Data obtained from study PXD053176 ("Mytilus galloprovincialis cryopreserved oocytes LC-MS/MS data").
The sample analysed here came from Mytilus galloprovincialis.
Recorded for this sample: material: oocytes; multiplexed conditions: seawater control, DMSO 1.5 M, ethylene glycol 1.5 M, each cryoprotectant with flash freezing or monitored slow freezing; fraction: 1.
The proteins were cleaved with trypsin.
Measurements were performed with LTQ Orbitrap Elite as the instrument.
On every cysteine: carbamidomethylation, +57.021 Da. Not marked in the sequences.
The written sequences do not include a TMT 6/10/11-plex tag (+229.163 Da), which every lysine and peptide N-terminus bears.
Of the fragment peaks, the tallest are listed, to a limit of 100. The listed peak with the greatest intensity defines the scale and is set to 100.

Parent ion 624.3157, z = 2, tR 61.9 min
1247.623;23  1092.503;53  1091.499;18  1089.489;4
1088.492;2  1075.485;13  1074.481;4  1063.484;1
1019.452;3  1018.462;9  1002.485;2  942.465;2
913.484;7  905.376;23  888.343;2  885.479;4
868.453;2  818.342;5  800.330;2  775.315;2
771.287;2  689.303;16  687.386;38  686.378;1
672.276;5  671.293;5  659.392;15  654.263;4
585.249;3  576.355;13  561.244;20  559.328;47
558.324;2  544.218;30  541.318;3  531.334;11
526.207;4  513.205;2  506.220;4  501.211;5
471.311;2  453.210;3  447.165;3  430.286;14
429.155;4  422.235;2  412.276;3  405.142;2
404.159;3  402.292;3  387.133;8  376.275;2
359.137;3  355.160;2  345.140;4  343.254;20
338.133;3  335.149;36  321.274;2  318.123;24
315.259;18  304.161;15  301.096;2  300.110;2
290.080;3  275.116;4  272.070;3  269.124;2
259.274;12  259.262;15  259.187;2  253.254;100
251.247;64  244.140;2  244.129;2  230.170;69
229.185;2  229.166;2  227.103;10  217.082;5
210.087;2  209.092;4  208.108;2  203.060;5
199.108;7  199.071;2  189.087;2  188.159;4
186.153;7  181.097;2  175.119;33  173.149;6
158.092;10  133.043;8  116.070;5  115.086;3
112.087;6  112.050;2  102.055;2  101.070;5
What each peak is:
ion	m/z
y1 +R	175.119
y2 +C	335.149
y4 +PE	561.244
y5 +Q	689.303
y6 +E	818.342
y7 +S	905.376
b1 +L	343.254
b2 +S	430.286
b3 +E	559.328
b4 +Q	687.386
b6 +PE	913.484
y1-NH3	158.092
y2-NH3	318.123
y3-NH3	447.165
y4-NH3	544.218
y5-H2O	671.293
y5-NH3	672.276
y6-H2O	800.330
y7-NH3	888.343
b2-H2O	412.276
b3-H2O	541.318
a1	315.259
a2	402.292
a3	531.334
a4	659.392
p	1247.623
internal SEQ	345.140
internal EQP	355.160
internal PEC	387.133
imm Q	101.070
imm E	102.055
imm R-NH3	112.087
imm C(cam)	133.043
tag ion	230.170
ID: LSEQPECR (confident, 99%)
PTMs: only the fixed ones
Molecular formula: C48[13C]4H87N14[15N]O18S
Cleavages seen: 6 of 7
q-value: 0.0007
Observed mass: 1246.617 Da
Order not fixed by the main ion series: P5-E6